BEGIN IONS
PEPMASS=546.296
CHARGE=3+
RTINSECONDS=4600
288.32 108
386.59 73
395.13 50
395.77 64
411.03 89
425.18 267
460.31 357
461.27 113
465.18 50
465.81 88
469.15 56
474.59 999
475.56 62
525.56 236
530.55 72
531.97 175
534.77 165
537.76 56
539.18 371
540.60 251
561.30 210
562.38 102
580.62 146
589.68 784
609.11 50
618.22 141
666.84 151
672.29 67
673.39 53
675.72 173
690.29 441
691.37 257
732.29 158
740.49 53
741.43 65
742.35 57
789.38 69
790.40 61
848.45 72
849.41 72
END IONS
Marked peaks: 288.32 y2, 460.31 y4, 561.30 y5, 690.29 y6, 789.38 y7, 395.13 y7^2, 848.45 b5, 425.18 b5^2, 474.59 b6^2, 539.18 b7^2, 589.68 b8^2, 618.22 b9^2, 675.72 b10^2, 732.29 b11^2, 672.29 y6-H2O, 666.84 b10-NH3^2 or b10-H2O^2, 540.60 precursor-H2O^3, 461.27 y4 M+1, 562.38 y5 M+1, 691.37 y6 M+1
Proposed peptide: K[TMT6plex]LDDFVETGDIR
Estimated confidence: very likely
Alternative assignments: [TMT6plex]-KLDDFVETGDIR, long shot
These differ only in where the modification sits.
Intensity explained: 75%
Bond coverage: 7 of 11
Source protein: Lysosome membrane protein 2 (Scarb2, O35114)
Position in protein: 391-402
Observed mass: 1635.866 Da

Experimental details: Organism(s): Mus musculus. Adipose tissue lysed in SDS buffer, reduced, alkylated, methanol/chloroform precipitated, Lys-C/trypsin digested, C18 cleanup, TMTpro labelled and pooled, basic pH reversed-phase fractionation, LC-MS on Orbitrap Fusion Lumos. Peptides were generated by digestion with trypsin. The fragmentation method was CID, and the measurements were made on Orbitrap Fusion Lumos. Fragment m/z values are accurate only to about 0.5.